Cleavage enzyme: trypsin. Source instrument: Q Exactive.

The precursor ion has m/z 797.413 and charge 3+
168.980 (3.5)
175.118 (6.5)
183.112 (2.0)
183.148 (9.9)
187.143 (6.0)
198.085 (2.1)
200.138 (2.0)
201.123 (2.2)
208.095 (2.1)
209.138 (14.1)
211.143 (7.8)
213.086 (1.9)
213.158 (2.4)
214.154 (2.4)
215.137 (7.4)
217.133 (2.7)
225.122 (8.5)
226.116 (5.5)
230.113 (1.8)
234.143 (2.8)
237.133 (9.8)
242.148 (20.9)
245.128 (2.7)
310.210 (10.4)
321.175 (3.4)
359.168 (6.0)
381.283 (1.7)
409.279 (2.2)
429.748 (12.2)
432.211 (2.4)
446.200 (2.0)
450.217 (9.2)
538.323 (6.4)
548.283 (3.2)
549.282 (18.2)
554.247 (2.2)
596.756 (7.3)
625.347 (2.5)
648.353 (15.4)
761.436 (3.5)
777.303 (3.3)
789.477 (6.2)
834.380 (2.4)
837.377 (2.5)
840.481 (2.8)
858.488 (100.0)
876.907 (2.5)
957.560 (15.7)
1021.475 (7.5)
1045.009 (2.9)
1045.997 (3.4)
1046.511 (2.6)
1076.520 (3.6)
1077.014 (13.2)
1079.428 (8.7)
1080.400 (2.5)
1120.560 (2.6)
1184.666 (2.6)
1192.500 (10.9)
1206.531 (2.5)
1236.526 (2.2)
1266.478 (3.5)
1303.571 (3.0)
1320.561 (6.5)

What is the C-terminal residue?
Lysine [K].

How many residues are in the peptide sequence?
The peptide has 22 residues.

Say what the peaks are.
y2 +SK: 234.143
y3 +S: 321.175
y4 +E: 450.217
y5 +V: 549.282
y6 +V: 648.353
y7 +L: 761.436
y8 +P: 858.488
y8²⁺: 429.748
y9 +V: 957.560
b2 +LQ: 242.148
b12: 1320.561
y4-H2O: 432.211
y8-H2O: 840.481
b2-NH3: 225.122
a2: 214.154
int(PL-CO): 183.148
int(PL): 211.143
int(LV): 213.158
int(PF-CO): 217.133
int(QP): 226.116
int(PF): 245.128
int(LVP): 310.210
int(PFN): 359.168
int(VPLV): 409.279
int(PFNS): 446.200
int(PLVVE): 538.323

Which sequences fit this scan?
1. LQPFNSSEDSTNLVPLVVESSK	high

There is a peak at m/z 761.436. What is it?
What appears at m/z 761.436 is y7, namely the last 7 residues (LVVESSK), charge 1+.

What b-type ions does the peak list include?
b2 and b12.

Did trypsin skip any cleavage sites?
There are none.